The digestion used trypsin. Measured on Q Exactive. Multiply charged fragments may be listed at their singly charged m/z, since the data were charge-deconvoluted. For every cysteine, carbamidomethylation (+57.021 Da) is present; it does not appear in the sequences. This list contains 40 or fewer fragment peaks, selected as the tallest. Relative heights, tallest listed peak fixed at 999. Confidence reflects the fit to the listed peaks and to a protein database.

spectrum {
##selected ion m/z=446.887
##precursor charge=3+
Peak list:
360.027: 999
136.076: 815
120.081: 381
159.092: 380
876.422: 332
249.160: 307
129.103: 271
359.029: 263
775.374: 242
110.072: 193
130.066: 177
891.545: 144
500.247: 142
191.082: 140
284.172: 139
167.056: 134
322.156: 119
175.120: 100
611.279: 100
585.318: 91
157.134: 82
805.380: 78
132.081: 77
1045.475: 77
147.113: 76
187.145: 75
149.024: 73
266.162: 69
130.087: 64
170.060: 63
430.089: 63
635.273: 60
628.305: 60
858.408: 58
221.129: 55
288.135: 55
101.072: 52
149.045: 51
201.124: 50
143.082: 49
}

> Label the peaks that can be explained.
{"imm Y": 136.076, "imm F": 120.081, "imm W": 159.092, "y7": 876.422, "a2": 249.160, "y1-H2O": 129.103, "y6": 775.374, "imm H": 110.072, "y4": 500.247, "y2": 284.172, "y5-NH3": 611.279, "y8-NH3": 1045.475, "y1": 147.113, "y2-H2O": 266.162, "y1-NH3": 130.087, "y5": 628.305, "y7-H2O": 858.408, "internal WT": 288.135, "imm Q": 101.072}

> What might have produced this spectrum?
LYWTFQSEHK
Certainty: almost certain
Lower-ranked matches: -

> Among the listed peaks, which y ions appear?
y1, y2, y4, y5, y6 and y7.

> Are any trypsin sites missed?
Missed cleavages: none.